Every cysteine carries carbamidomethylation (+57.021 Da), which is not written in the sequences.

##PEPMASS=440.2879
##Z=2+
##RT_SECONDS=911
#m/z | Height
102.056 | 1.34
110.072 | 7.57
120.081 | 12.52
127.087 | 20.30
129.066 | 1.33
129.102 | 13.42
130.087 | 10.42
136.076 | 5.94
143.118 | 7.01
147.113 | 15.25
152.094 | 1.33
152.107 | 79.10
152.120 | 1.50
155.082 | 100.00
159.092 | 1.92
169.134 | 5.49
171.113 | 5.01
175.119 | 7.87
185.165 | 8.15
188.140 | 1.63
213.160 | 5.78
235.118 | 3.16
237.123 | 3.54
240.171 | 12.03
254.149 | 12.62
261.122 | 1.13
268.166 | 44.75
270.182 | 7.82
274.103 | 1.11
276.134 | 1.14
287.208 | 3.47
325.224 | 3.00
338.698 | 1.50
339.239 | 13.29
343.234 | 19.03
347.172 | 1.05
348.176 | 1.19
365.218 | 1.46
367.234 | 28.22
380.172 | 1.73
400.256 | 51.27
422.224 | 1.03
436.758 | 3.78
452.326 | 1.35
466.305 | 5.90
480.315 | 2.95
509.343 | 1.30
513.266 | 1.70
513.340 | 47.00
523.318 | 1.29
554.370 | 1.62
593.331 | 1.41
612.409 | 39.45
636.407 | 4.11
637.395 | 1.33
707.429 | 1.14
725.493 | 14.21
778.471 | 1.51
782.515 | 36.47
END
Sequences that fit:
1) PGIVIGK(cr)K [0.90]
Precursor mass error: +2.6 ppm; Share of listed intensity explained: 76%; Backbone bonds with an ion: 7 of 7; Residues the ladder does not order: none
Peak identities:
m/z 155.08: b2
m/z 400.26: y3
m/z 513.34: y4
m/z 268.17: b3
m/z 612.41: y5
m/z 782.52: y7
m/z 367.23: b4
m/z 127.09: a2
m/z 343.23: y2
m/z 147.11: y1
m/z 725.49: y6
m/z 129.10: y1-H2O
m/z 339.24: a4
m/z 254.15: internal-GK(cr)
m/z 240.17: a3
m/z 130.09: y1-NH3
m/z 185.17: internal-IV-CO
m/z 270.18: internal-GIV
m/z 143.12: internal-GI-CO
m/z 466.31: internal-VIGK(cr)
m/z 213.16: internal-IV
m/z 171.11: internal-GI
m/z 325.22: y2-H2O
m/z 480.32: b5
m/z 452.33: a5

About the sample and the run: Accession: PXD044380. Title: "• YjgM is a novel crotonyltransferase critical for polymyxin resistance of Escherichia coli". Species of origin: Escherichia coli. Proteolysis: trypsin. The peptide ions were fragmented by HCD; the mass spectrometer was Q Exactive.